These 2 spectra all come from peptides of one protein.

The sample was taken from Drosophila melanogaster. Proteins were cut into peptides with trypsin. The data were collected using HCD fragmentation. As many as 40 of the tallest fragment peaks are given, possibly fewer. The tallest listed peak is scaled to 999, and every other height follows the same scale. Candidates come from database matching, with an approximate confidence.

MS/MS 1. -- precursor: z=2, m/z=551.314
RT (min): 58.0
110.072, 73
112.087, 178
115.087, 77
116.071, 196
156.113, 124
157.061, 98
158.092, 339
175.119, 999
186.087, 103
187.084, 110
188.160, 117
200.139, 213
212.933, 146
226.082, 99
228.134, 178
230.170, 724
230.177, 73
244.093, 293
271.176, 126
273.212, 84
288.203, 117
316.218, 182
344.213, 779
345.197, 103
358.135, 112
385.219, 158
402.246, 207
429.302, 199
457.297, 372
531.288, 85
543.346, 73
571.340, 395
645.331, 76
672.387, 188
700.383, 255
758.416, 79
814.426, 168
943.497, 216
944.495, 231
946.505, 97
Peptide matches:
1. [TMT6plex]-NINENLR (high)
Labelled peaks: Imm-R-NH3 112.087, y1-NH3 158.092, y1 175.119, internal IN-CO 200.139, internal NE-H2O 226.082, internal IN 228.134, whole tag 230.170, internal NE 244.093, y2-NH3 271.176, y2 288.203, a1 316.218, b1 344.213, internal NEN 358.135, y3-NH3 385.219, y3 402.246, a2 429.302, b2 457.297, y4 531.288, a3 543.346, b3 571.340, y5 645.331, a4 672.387, b4 700.383, y6 758.416, b5 814.426

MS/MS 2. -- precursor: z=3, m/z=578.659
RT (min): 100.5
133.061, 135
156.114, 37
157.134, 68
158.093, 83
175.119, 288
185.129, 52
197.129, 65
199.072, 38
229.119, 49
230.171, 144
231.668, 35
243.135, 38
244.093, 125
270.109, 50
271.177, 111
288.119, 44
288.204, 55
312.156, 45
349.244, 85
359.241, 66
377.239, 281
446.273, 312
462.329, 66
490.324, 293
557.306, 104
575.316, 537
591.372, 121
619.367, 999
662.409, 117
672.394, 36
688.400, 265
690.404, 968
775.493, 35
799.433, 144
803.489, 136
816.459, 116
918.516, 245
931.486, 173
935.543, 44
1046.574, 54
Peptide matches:
1. [TMT6plex]-FIEAIDQIESALR (high)
Labelled peaks: internal AI-CO 157.134, y1-NH3 158.093, y1 175.119, internal AI 185.129, internal ID 229.119, whole tag 230.171, internal IE 243.135, internal DQ 244.093, internal ESA-H2O 270.109, y2-NH3 271.177, internal ESA 288.119, y2 288.204, a1 349.244, y3 359.241, b1 377.239, y4 446.273, a2 462.329, b2 490.324, y5-H2O 557.306, y5 575.316, a3 591.372, b3 619.367, a4 662.409, b4-H2O 672.394, y6 688.400, b4 690.404, a5 775.493, y7-NH3 799.433, b5 803.489, y7 816.459, b6 918.516, y8 931.486, b7 1046.574

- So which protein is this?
  JIL-1 anchoring and stabilizing protein, isoform A (Jasper, Q9VAA9).

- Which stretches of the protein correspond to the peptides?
  FIEAIDQIESALR (78-90), NINENLR (443-449).

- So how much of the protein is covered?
  20 of 475 residues, which is 4%.